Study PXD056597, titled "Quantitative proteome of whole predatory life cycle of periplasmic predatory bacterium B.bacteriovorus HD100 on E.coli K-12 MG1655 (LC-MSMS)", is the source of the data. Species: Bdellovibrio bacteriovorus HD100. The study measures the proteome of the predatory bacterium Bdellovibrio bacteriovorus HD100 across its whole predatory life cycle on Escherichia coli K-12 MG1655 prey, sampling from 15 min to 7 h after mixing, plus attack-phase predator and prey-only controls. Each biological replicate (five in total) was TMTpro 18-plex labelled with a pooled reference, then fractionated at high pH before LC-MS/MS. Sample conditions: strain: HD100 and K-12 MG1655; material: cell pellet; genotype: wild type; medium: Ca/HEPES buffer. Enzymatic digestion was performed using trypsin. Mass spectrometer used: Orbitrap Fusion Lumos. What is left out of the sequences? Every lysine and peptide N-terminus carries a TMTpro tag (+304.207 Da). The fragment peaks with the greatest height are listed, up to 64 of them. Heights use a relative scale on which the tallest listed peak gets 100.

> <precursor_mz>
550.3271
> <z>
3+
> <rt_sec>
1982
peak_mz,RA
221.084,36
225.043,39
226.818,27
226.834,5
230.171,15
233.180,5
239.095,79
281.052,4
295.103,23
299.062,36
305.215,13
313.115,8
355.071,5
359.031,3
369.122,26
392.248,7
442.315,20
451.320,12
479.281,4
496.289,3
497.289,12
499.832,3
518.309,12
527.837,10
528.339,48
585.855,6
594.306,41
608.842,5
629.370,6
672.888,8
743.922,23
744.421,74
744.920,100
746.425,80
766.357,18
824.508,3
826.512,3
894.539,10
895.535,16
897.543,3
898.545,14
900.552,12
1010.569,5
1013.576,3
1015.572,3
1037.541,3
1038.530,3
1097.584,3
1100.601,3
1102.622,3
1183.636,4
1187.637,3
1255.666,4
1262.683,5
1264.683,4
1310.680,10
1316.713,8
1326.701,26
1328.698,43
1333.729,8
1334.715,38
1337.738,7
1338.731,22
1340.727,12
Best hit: SSDGDKK
Probability: 99%
Competing matches: n/a
Modified residues: only the fixed ones; Molecular formula: C52[13C]21H124N12[15N]6O23; Bonds covered: 6 of 6; Protein: Protease SohB (B9G79_08230, A0A1Z3N7V7); Species: Bdellovibrio bacteriovorus
Ion assignments: y1+ at 451.32; y2++ at 442.32; y3++ at 499.83; y4++ at 528.34; y5++ at 585.86; y6++ at 629.37; b1+ at 392.25; b2+ at 479.28; b3+ at 594.31; b5+ at 766.36; whole tag at 305.22